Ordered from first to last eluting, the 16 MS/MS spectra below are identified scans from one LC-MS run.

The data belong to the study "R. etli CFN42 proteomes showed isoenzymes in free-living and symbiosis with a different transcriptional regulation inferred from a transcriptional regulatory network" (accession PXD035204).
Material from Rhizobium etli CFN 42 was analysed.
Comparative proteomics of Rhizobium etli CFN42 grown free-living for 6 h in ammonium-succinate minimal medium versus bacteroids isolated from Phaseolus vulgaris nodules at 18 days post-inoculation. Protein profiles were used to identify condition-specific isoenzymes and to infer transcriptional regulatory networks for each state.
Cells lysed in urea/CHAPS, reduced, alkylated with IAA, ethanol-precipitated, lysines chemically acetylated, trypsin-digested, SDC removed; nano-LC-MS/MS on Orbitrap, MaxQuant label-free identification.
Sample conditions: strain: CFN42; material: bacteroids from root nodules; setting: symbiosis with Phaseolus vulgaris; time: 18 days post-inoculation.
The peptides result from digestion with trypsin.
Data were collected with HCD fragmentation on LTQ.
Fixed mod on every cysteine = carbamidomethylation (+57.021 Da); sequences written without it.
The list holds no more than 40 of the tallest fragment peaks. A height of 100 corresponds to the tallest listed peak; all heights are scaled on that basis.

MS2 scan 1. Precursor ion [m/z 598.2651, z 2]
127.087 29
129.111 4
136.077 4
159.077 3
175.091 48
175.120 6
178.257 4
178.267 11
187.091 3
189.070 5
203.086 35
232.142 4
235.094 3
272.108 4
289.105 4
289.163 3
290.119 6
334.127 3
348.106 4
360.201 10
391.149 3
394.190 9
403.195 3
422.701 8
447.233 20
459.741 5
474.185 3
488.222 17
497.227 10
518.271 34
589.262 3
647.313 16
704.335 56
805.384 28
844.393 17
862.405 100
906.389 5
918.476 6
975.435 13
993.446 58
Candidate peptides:
1. AMMGTGEASGAGR (high, 99%)
Assignments:
  175.120 y1
  232.142 y2
  360.201 y4
  447.233 y5
  518.271 y6
  647.313 y7
  704.335 y8
  805.384 y9
  403.195 y9²⁺
  862.405 y10
  993.446 y11
  497.227 y11²⁺
  203.086 b2
  334.127 b3
  391.149 b4
  394.190 y9-H2O²⁺
  844.393 y10-H2O
  422.701 y10-H2O²⁺
  975.435 y11-H2O
  488.222 y11-H2O²⁺
  474.185 b5-H2O
  175.091 a2
  589.262 p-H2O²⁺
  159.077 int GT
  189.070 int MG
  272.108 int MGT-H2O
  290.119 int MGT

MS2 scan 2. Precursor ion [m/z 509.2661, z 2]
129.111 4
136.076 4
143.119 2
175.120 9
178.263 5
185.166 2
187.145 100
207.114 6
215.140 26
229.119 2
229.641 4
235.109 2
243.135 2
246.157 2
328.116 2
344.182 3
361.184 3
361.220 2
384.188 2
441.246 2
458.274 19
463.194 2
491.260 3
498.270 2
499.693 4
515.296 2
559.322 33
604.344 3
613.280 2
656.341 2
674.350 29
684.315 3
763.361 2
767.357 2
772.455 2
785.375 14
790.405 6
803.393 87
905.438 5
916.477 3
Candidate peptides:
1. TLEDTPSVR (high, 99%)
Assignments:
  175.120 y1
  361.220 y3
  458.274 y4
  229.641 y4²⁺
  559.322 y5
  674.350 y6
  803.393 y7
  916.477 y8
  215.140 b2
  344.182 b3
  441.246 y4-NH3
  656.341 y6-H2O
  785.375 y7-H2O
  187.145 a2
  243.135 int LE

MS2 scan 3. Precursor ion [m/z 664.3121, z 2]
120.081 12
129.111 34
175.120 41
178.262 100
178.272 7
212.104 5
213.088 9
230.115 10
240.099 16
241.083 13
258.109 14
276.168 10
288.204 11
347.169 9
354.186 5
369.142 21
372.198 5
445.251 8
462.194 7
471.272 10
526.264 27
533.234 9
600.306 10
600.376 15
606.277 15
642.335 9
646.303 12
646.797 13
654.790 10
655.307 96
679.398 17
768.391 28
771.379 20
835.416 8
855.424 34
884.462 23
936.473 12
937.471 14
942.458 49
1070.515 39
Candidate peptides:
1. QEQSSLESYTR (high, 99%)
Assignments:
  175.120 y1
  276.168 y2
  526.264 y4
  655.307 y5
  768.391 y6
  855.424 y7
  942.458 y8
  1070.515 y9
  258.109 b2
  240.099 b2-H2O
  241.083 b2-NH3
  369.142 b3-NH3
  230.115 a2

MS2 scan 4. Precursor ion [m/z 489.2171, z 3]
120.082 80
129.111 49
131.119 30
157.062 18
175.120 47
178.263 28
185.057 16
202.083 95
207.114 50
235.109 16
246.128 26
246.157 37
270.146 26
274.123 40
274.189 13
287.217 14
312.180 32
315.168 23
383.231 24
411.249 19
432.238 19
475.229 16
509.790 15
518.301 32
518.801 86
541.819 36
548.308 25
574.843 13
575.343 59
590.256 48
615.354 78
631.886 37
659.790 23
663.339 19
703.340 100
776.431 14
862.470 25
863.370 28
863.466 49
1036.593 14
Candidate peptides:
1. FDDSNAHEFEVR (fairly high, 90%)
Assignments:
  175.120 y1
  274.189 y2
  659.790 y11²⁺
  235.109 a2
  120.082 immonium F

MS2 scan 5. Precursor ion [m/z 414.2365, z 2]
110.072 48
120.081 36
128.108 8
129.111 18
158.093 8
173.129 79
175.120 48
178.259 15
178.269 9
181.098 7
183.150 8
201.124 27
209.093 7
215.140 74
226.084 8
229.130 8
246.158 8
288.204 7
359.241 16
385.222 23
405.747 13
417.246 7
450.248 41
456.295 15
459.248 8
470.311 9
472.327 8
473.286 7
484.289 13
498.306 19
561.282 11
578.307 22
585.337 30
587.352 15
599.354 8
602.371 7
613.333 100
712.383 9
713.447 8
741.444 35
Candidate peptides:
1. DLRVEPV (fairly high, 90%)
Assignments:
  215.140 y2
  599.354 y5
  385.222 b3
  484.289 b4
  613.333 b5
  201.124 a2
  456.295 a4
  585.337 a5
  498.306 int LRVE

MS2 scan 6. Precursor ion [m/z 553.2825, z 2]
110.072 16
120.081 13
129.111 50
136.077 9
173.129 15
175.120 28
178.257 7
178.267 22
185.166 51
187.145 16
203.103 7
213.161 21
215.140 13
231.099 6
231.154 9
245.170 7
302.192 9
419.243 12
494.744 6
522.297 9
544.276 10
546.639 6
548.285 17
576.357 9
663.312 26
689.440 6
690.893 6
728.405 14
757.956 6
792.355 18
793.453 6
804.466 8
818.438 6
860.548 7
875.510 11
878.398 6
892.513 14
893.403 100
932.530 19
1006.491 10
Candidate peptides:
1. VLTEDEPFR (high, 99%)
Assignments:
  175.120 y1
  419.243 y3
  548.285 y4
  663.312 y5
  792.355 y6
  893.403 y7
  1006.491 y8
  213.161 b2
  494.744 y8-H2O²⁺
  185.166 a2
  544.276 p-H2O²⁺
  187.145 int LT-CO
  203.103 int TE-CO
  215.140 int LT
  231.099 int TE
  120.081 immonium F

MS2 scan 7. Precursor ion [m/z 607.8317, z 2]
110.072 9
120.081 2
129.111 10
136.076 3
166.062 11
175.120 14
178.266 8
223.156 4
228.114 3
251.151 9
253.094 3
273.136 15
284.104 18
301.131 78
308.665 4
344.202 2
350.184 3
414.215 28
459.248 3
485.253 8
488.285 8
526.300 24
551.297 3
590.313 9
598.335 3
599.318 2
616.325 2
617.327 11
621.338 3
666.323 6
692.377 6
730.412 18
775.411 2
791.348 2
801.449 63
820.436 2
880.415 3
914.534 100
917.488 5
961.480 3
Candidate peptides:
1. YHLAIEAIER (high, 99%)
Assignments:
  175.120 y1
  488.285 y4
  617.327 y5
  730.412 y6
  801.449 y7
  914.534 y8
  526.300 y9²⁺
  301.131 b2
  414.215 b3
  485.253 b4
  598.335 b5
  273.136 a2
  599.318 p-NH3²⁺
  223.156 int HL-CO
  251.151 int HL
  110.072 immonium H
  136.076 immonium Y

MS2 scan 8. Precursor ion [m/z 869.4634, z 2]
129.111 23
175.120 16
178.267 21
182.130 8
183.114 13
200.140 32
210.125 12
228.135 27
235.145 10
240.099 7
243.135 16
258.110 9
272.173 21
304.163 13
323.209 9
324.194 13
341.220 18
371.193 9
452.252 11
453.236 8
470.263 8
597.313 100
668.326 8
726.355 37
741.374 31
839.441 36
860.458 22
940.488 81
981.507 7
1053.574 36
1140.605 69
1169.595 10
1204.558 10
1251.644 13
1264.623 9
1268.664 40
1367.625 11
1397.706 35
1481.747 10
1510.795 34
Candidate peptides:
1. QVLEQSLTLEPNNPR (high, 99%)
Assignments:
  175.120 y1
  272.173 y2
  597.313 y5
  726.355 y6
  839.441 y7
  940.488 y8
  1053.574 y9
  1140.605 y10
  1268.664 y11
  1397.706 y12
  1510.795 y13
  228.135 b2
  341.220 b3
  470.263 b4
  1251.644 y11-NH3
  210.125 b2-H2O
  323.209 b3-H2O
  324.194 b3-NH3
  452.252 b4-H2O
  453.236 b4-NH3
  668.326 b6-NH3
  200.140 a2
  860.458 p-H2O²⁺
  240.099 int EQ-H2O
  243.135 int LE
  258.110 int EQ
  371.193 int LEQ

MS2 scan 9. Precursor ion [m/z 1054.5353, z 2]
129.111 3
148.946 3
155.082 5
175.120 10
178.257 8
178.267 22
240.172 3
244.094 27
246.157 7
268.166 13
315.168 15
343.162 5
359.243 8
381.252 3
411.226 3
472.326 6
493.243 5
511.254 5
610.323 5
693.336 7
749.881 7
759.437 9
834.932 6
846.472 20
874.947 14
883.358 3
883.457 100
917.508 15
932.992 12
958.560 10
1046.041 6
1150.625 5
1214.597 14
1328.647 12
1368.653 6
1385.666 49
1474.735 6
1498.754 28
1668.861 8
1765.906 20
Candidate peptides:
1. AGDVPGILGNCHASGTEIIAR (high, 99%)
Assignments:
  175.120 y1
  246.157 y2
  359.243 y3
  472.326 y4
  759.437 y7
  846.472 y8
  917.508 y9
  1214.597 y11
  1328.647 y12
  1385.666 y13
  693.336 y13²⁺
  1498.754 y14
  749.881 y14²⁺
  1668.861 y16
  834.932 y16²⁺
  1765.906 y17
  883.457 y17²⁺
  932.992 y18²⁺
  244.094 b3
  343.162 b4
  610.323 b7
  1368.653 y13-NH3
  874.947 y17-NH3²⁺
  315.168 a4
  155.082 int PG
  268.166 int PGI
  381.252 int PGIL

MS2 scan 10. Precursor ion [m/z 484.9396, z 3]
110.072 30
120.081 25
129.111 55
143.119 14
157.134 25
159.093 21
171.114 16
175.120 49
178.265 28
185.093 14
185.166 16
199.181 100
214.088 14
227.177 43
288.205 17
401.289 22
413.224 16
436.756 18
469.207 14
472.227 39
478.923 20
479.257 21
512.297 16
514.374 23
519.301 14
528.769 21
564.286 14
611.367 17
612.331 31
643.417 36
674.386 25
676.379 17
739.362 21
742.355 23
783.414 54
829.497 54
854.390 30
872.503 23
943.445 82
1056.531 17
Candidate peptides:
1. IIVAICGDVLHSR (high, 99%)
Assignments:
  175.120 y1
  512.297 y4
  611.367 y5
  783.414 y7
  943.445 y8
  472.227 y8²⁺
  1056.531 y9
  528.769 y9²⁺
  564.286 y10²⁺
  227.177 b2
  199.181 a2
  143.119 int VA-CO
  171.114 int VA
  110.072 immonium H

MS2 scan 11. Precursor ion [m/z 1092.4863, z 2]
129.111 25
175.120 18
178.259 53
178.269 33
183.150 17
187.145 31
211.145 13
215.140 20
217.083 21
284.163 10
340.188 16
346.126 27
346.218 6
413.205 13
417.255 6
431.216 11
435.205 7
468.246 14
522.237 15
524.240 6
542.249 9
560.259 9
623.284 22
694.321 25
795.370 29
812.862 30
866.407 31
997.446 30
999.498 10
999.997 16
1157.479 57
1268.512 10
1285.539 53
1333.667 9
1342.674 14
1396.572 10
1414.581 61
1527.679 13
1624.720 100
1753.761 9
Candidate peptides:
1. TLSEEPIEQCMATATSMER (high, 99%)
Assignments:
  175.120 y1
  435.205 y3
  522.237 y4
  623.284 y5
  694.321 y6
  795.370 y7
  866.407 y8
  997.446 y9
  1157.479 y10
  1285.539 y11
  1414.581 y12
  1527.679 y13
  1624.720 y14
  812.862 y14²⁺
  1753.761 y15
  215.140 b2
  431.216 b4
  560.259 b5
  1268.512 y11-NH3
  1396.572 y12-H2O
  284.163 b3-H2O
  413.205 b4-H2O
  542.249 b5-H2O
  187.145 a2
  183.150 int PI-CO
  211.145 int PI
  217.083 int SE
  340.188 int EPI
  346.126 int SEE
  468.246 int PIEQ

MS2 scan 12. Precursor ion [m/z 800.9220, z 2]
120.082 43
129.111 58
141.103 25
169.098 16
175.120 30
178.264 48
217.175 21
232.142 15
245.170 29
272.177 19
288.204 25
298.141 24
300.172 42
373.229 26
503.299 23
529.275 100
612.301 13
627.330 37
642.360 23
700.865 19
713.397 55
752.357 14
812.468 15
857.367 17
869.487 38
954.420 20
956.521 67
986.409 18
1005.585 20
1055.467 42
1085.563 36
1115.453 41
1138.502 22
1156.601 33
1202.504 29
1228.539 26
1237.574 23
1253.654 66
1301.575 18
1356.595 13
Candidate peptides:
1. LSFPAESGVAIPAEGR (high, 99%)
Assignments:
  175.120 y1
  232.142 y2
  529.275 y5
  642.360 y6
  713.397 y7
  812.468 y8
  869.487 y9
  956.521 y10
  1085.563 y11
  1156.601 y12
  1253.654 y13
  627.330 y13²⁺
  700.865 y14²⁺
  141.103 int PA-CO
  169.098 int PA
  298.141 int PAE
  120.082 immonium F

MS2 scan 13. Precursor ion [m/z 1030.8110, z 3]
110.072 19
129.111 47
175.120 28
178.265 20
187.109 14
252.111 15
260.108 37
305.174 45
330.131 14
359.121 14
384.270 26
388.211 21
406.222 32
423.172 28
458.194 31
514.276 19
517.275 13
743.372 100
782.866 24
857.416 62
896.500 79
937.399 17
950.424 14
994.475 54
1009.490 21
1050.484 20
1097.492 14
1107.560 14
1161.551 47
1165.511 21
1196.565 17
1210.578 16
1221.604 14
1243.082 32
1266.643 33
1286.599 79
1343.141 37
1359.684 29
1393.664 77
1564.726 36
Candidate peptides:
1. MQYYLHNFLTSQPDMNLHNPEVQDR (high, 99%)
Assignments:
  175.120 y1
  517.275 y4
  743.372 y6
  857.416 y7
  994.475 y8
  1107.560 y9
  1221.604 y10
  1564.726 y13
  782.866 y13²⁺
  1196.565 y20²⁺
  260.108 b2
  423.172 b3
  950.424 b7
  1097.492 b8
  1210.578 b9
  110.072 immonium H

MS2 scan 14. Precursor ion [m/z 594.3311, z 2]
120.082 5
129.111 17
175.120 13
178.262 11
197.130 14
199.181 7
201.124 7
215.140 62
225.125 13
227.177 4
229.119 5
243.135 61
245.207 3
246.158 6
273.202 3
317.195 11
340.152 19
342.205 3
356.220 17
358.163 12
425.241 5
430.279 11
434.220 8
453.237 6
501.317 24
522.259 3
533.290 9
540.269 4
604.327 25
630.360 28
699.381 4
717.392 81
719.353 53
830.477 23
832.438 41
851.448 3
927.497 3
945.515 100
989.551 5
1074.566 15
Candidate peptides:
1. IELLDAVQMR (high, 99%)
Assignments:
  175.120 y1
  434.220 y3
  533.290 y4
  604.327 y5
  719.353 y6
  832.438 y7
  945.515 y8
  1074.566 y9
  243.135 b2
  356.220 b3
  225.125 b2-H2O
  215.140 a2
  199.181 int LL-CO
  201.124 int LD-CO
  227.177 int LL
  229.119 int LD
  342.205 int LLD
Probable co-eluting peptide: ELDLSEALAAR (2+, m/z 594.32): y2 246.158, y3 317.195, b3 358.163, y4 430.279, y5 501.317, y6 630.360, y7 717.392, y8 830.477

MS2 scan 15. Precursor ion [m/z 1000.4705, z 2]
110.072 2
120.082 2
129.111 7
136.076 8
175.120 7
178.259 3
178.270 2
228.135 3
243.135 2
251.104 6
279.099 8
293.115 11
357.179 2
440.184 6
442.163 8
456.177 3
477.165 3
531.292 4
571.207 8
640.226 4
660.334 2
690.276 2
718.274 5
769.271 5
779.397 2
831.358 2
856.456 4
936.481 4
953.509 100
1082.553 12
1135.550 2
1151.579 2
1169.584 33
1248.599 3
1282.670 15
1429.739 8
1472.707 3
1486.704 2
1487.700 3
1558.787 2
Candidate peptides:
1. DYYEFLSEPPVEQVER (high, 99%)
Assignments:
  175.120 y1
  531.292 y4
  660.334 y5
  856.456 y7
  953.509 y8
  1082.553 y9
  1169.584 y10
  1282.670 y11
  1429.739 y12
  1558.787 y13
  279.099 b2
  442.163 b3
  571.207 b4
  718.274 b5
  831.358 b6
  936.481 y8-NH3
  1151.579 y10-H2O
  251.104 a2
  690.276 a5
  228.135 int QV
  293.115 int YE
  357.179 int VEQ
  440.184 int YEF
  456.177 int YYE
  120.082 immonium F
  136.076 immonium Y

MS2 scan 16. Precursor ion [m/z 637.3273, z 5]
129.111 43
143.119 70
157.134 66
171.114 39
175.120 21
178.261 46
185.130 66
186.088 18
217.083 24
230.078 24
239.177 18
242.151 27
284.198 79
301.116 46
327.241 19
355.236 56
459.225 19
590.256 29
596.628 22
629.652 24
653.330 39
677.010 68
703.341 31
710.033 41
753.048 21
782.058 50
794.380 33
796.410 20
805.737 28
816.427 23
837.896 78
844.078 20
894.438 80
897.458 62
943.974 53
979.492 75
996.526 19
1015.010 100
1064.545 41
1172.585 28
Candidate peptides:
1. GLLALANDASEVAAVLSHEMGHVTANHGIER (high, 99%)
Assignments:
  175.120 y1
  796.410 y7
  897.458 y8
  996.526 y9
  794.380 y14²⁺
  837.896 y15²⁺
  894.438 y16²⁺
  596.628 y16³⁺
  943.974 y17²⁺
  629.652 y17³⁺
  979.492 y18²⁺
  653.330 y18³⁺
  1015.010 y19²⁺
  677.010 y19³⁺
  1064.545 y20²⁺
  710.033 y20³⁺
  753.048 y21³⁺
  1172.585 y22²⁺
  782.058 y22³⁺
  805.737 y23³⁺
  844.078 y24³⁺
  171.114 b2
  284.198 b3
  355.236 b4
  143.119 a2
  327.241 a4
  157.134 int LA-CO
  185.130 int LA
  186.088 int AN
  217.083 int SE
  230.078 int ND
  242.151 int VAA
  301.116 int AND